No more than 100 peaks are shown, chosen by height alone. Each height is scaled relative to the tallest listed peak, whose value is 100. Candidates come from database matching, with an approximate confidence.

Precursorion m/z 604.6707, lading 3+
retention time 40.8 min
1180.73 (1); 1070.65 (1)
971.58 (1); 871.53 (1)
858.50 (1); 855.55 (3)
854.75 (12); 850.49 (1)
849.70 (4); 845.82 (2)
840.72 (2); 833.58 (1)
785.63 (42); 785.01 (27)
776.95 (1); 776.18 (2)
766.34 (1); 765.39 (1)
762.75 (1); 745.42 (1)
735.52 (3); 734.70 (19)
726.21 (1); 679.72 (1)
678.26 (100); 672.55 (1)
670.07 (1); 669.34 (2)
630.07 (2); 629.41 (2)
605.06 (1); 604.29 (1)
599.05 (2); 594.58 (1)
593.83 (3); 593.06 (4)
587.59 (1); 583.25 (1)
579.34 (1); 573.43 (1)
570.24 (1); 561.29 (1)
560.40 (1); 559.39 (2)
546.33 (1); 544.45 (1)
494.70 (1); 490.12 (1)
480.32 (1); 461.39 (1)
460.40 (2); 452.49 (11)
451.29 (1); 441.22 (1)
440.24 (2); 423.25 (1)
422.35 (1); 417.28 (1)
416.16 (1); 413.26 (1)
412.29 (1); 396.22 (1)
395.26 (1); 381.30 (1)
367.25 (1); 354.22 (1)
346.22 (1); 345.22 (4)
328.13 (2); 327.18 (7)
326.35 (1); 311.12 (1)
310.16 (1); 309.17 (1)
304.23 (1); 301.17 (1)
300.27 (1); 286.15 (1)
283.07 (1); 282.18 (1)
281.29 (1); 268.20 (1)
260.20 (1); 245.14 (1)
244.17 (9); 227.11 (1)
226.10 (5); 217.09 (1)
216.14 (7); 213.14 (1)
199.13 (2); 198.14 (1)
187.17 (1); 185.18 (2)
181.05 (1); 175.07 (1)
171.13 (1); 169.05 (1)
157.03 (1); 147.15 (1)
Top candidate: NETIPAVVLLSEQSRR (confident)
PTMs: none; Calculated mass: 1810.9901 Da; Matched intensity: 58%; Order not fixed by the main ion series: P5-R16
Interpreted peaks: y(12)^2+ 678.26; y(12)^3+ 452.49; y(13)^2+ 734.70; y(14)^2+ 785.01; y(15)^2+ 849.70; b(2) 244.17; b(3) 345.22; b(2)-18 226.10; b(3)-18 327.18; b(4)-18 440.24; b(9)-18^2+ 460.40; a(2) 216.14; b(4)-18 isotope 441.22

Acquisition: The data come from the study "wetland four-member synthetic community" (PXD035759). Cell pellets lysed in SDS/DTT buffer at 60 °C, TCA/acetone precipitation, filter-aided sample preparation with Trypsin/LysC digestion; 2D-LC-MS/MS, label-free, on an Orbitrap instrument. Protease used: trypsin. Fragmentation by HCD; spectra measured on LTQ Orbitrap Elite. Fragment tolerance: 0.5 m/z.